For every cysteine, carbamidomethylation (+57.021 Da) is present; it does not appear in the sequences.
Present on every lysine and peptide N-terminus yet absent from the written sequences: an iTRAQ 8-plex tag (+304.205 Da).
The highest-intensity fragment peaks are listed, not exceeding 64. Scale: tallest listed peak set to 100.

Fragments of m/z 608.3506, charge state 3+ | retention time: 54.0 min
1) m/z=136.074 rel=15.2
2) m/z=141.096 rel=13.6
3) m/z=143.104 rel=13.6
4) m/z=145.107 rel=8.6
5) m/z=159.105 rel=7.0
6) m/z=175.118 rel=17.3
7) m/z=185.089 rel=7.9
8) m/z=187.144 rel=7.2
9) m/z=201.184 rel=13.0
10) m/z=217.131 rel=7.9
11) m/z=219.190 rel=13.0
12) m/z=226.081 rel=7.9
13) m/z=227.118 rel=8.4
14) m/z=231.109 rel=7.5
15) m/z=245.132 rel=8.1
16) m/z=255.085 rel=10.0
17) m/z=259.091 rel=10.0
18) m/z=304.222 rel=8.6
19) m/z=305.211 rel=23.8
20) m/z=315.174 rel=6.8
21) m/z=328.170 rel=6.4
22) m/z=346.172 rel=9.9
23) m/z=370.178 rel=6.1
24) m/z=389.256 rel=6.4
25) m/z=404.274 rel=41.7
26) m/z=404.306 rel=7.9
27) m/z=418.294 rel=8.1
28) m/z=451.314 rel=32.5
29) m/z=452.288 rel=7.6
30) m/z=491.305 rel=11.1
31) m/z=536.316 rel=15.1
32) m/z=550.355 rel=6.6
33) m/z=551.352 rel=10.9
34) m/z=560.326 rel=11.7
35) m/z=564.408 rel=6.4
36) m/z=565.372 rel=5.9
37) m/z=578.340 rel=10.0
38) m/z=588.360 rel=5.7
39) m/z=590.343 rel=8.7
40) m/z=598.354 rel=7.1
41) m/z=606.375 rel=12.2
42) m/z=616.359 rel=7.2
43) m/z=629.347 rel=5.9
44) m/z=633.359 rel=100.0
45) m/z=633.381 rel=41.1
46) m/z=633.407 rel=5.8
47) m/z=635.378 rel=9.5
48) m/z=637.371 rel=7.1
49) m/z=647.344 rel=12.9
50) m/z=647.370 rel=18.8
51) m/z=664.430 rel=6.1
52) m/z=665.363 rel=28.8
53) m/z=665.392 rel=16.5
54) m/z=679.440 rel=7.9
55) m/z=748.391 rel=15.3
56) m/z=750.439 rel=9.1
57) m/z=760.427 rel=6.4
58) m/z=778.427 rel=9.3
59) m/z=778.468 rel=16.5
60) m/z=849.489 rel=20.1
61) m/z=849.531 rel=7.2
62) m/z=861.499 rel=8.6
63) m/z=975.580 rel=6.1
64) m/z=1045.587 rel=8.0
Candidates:
1) VSSSIALLDPFTLR, high
Mods: only the fixed ones
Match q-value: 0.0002
Observed mass: 1822.030 Da
Labelled peaks: 175.12 y1, 305.21 intact tag, 346.17 int PFT, 389.26 y3, 404.27 b1, 491.31 b2, 536.32 y4, 550.36 a3, 560.33 b3-H2O, 578.34 b3, 633.38 y5, 647.37 b4-H2O, 665.36 b4, 748.39 y6, 778.47 b5, 849.49 b6, 861.50 y7, 1045.59 y9

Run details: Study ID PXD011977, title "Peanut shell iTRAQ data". The specimen is from Arachis hypogaea. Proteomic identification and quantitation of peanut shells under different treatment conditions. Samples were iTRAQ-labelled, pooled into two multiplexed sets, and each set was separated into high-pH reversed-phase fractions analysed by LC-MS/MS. Conditions of this sample: run type: fraction series; material: shell; extract: high-pH reversed-phase peptide fraction; itraq channels: mixed treatment conditions. Protease used: trypsin. Which instrument? TripleTOF 5600.